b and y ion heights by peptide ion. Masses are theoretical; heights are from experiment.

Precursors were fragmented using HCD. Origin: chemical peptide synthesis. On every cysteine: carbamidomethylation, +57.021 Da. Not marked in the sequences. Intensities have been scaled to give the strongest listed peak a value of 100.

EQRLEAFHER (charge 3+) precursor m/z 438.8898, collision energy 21
175.119	11	y1
221.114	38	y3++
294.648	30	y4++
304.162	26	y2
328.672	10	b5++
330.167	59	y5++
364.190	8	b6++
394.688	2	y6++
437.725	8	b7++
441.220	100	y3
451.230	3	y7++
506.254	20	b8++
527.294	3	b4
529.281	22	y8++
570.775	14	b9++
588.289	33	y4
593.310	13	y9++
656.336	31	b5
659.326	34	y5
727.373	48	b6
788.369	3	y6
874.442	21	b7

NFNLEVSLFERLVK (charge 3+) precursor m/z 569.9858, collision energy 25
147.113	2	y1
246.181	1	y2
262.119	17	b2
376.162	4	b3
396.242	1	y6++
452.784	1	y7++
489.246	1	b4
496.300	6	y8++
515.366	1	y4
545.835	14	y9++
610.356	20	y10++
618.288	1	b5
644.409	1	y5
666.898	30	y11++
723.919	100	y12++
731.888	1	b12++
791.477	2	y6
797.454	14	y13++
904.561	1	y7
991.594	2	y8
1090.662	1	y9
1219.704	1	y10

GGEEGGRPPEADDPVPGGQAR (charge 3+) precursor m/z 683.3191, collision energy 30
115.050	3	b2
175.119	2	y1
244.093	6	b3
246.156	1	y2
293.159	39	y6++
373.135	3	b4
391.219	2	y8++
431.236	2	y4
488.258	6	y5
585.310	100	y6
634.263	4	b13++
643.279	7	b7
682.789	14	b14++
703.339	2	y14++
732.323	9	b15++
781.432	13	y8
809.900	3	y16++
838.411	13	y17++
902.932	7	y18++
966.428	2	b10
967.454	2	y19++
1011.485	1	y10
1152.492	3	b12
1267.519	16	b13
1463.640	5	b15

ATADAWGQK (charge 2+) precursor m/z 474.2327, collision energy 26
147.113	12	y1
173.092	36	b2
275.171	2	y2
332.193	15	y3
359.156	3	b4
388.190	3	y7++
430.193	2	b5
438.714	9	y8++
518.272	15	y4
589.309	20	y5
616.273	1	b6
704.336	45	y6
775.373	100	y7
801.353	1	b8
876.421	9	y8

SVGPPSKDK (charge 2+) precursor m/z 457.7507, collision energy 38
147.113	26	y1
187.108	34	b2
244.129	12	b3
262.140	9	y2
287.663	3	y5++
327.184	2	b7++
336.190	18	y6++
364.701	12	y7++
390.235	11	y3
414.235	2	y8++
477.267	13	y4
525.267	7	b6
574.320	100	y5
653.362	4	b7
671.372	32	y6
728.394	68	y7

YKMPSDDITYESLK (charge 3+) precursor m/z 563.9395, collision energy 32
147.113	13	y1
260.197	9	y2
292.166	21	b2
304.149	1	b5++
320.171	4	y5++
347.229	25	y3
361.663	2	b6++
370.695	6	y6++
419.176	13	b7++
423.206	23	b3
427.237	1	y7++
475.718	1	b8++
476.271	28	y4
520.259	1	b4
526.242	1	b9++
607.291	2	b5
634.306	6	y11++
639.335	50	y5
699.826	2	y12++
740.383	100	y6
763.874	1	y13++
837.345	41	b7
853.467	7	y7
950.429	5	b8
968.494	4	y8
1051.476	1	b9
1083.520	2	y9
1170.552	2	y10
1267.605	2	y11